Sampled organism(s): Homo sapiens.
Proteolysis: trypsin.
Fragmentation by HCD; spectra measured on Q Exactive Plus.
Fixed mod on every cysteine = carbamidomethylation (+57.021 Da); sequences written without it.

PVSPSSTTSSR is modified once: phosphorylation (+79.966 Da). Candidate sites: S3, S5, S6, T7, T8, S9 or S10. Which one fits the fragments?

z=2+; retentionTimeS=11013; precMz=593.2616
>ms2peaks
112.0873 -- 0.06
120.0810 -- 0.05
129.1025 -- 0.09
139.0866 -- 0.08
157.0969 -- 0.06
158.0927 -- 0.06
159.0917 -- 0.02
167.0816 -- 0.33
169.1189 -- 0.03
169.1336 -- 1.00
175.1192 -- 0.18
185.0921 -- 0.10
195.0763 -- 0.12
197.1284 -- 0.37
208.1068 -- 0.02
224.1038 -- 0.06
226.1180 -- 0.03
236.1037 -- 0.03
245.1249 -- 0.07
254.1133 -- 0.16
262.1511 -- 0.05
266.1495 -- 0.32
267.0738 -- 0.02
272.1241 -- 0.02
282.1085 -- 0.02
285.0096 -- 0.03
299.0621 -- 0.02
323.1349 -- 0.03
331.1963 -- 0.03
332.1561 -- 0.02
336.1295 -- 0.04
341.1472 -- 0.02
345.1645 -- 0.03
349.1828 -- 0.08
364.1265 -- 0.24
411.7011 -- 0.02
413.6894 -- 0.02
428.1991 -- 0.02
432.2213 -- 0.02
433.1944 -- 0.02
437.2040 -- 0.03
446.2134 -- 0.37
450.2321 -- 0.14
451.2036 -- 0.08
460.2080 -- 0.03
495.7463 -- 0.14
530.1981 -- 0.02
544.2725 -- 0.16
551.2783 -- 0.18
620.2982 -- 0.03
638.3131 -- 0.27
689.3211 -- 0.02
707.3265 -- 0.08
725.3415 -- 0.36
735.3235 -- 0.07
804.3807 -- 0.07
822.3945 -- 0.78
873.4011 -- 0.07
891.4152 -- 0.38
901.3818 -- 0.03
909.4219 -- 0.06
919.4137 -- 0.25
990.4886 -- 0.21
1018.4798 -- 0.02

The modification is placed on S3, which gives PVS(+79.97)PSSTTSSR. The fragment evidence, b_3 at 364.1265, y_7 at 725.3415 and y_8 at 822.3945, agrees with S3 but not with S5. The site that agrees with b_3 at 364.1265, y_7 at 725.3415 and y_8 at 822.3945 is S3 and not S6. Fits S3, not T7: b_3 at 364.1265, y_7 at 725.3415 and y_8 at 822.3945.

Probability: 0.99
Labelled peaks: 175.1192 (y_1); 262.1511 (y_2); 349.1828 (y_3); 450.2321 (y_4); 551.2783 (y_5); 638.3131 (y_6); 725.3415 (y_7); 822.3945 (y_8); 411.7011 (y_8²⁺); 197.1284 (b_2); 364.1265 (b_3); 158.0927 (y_1-NH3); 245.1249 (y_2-NH3); 332.1561 (y_3-NH3); 432.2213 (y_4-H2O); 620.2982 (y_6-H2O); 707.3265 (y_7-H2O); 804.3807 (y_8-H2O); 891.4152 (y_9-H3PO4); 446.2134 (y_9-H3PO4²⁺); 990.4886 (y_10-H3PO4); 495.7463 (y_10-H3PO4²⁺); 266.1495 (b_3-H3PO4); 530.1981 (b_5-H2O); 169.1336 (a_2); 336.1295 (a_3); 544.2725 (prec-H3PO4²⁺); 157.0969 (int(PS-CO)); 167.0816 (int(PS-H2O)); 185.0921 (int(PS)); 254.1133 (int(PSS-H2O)); 267.0738 (int(VS(+79.97))); 272.1241 (int(PSS)); 112.0873 (immonium R-NH3)